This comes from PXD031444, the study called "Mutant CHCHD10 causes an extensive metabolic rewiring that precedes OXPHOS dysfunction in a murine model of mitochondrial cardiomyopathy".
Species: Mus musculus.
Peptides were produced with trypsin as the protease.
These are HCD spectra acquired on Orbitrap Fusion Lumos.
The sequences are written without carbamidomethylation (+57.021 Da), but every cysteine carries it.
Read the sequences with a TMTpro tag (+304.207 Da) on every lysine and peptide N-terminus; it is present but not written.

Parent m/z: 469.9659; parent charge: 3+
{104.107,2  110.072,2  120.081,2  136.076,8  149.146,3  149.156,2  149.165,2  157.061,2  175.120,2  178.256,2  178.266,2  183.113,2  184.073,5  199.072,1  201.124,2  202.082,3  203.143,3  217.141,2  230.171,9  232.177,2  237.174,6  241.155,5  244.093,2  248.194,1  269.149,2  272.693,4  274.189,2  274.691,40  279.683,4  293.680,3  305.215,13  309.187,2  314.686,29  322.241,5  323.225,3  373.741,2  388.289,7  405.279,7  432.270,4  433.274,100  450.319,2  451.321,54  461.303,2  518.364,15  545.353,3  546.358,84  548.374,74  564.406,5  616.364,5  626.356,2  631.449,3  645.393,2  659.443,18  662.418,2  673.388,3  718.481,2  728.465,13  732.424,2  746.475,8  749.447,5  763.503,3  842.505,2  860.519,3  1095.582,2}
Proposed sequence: QILSNPK
Posterior probability: 50%
Other possibilities: QLLSNPK, 50%
Mass alone cannot separate the I and L versions.
Identified fragments for the leading candidate: 433.274 b1, 546.358 b2, 548.374 y2, 451.321 y1, 274.691 y2++, 659.443 b3, 518.364 a2, 728.465 b4-H2O, 305.215 intact tag, 746.475 b4, 405.279 a1, 184.073 int SN-H2O, 749.447 y4, 860.519 b5, 202.082 int SN, 631.449 a3, 732.424 y4-NH3, 662.418 y3, 201.124 int LS, 842.505 b5-H2O, 645.393 y3-NH3, 183.113 int LS-H2O, 718.481 a4